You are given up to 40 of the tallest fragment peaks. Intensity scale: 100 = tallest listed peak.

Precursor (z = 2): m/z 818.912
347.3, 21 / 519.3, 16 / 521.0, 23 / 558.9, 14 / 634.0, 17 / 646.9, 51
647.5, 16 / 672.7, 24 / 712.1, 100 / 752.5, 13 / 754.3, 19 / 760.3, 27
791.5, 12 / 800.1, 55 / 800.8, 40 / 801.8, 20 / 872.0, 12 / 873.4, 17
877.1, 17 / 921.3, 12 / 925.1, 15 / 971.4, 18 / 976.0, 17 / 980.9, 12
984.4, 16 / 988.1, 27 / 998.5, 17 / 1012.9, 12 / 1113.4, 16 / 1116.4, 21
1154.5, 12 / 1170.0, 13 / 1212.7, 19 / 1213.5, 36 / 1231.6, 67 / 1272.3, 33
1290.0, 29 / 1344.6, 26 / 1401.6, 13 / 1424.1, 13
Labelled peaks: y3 (347.3) | y5 (519.3) | b4 (521.0) | y10(2+) (558.9) | y6 (646.9) | y12(2+) (672.7) | y7 (760.3) | y8 (873.4) | b7 (877.1) | y9-17 (971.4) | y10 (1116.4) | y11 (1231.6) | y12 (1344.6) | b12-18 (1401.6)
What it could be:
#1 YEIDQDLLQTAEAK [99%]
Mods: none; Molecular formula: C71H113N17O27; Cleavages seen: 8 of 13; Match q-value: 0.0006; From protein: BREX system P-loop protein BrxC (C8U37_11465, A0A2T5IHR1); Protein's organism: Trichococcus patagoniensis; Precursor neutral mass: 1635.809 Da

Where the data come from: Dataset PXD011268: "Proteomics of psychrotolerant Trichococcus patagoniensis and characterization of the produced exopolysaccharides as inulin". This sample is of Trichococcus patagoniensis origin. Experimental condition: strain: DSM 18806T; material: cells; treatment: growth at 30 °C; extract: French press lysate, in-gel tryptic digest; fraction: gel slice d. Protein digestion was performed with trypsin. Setup: LTQ Orbitrap, CID. MS2 resolution: low (0.5 m/z tolerance).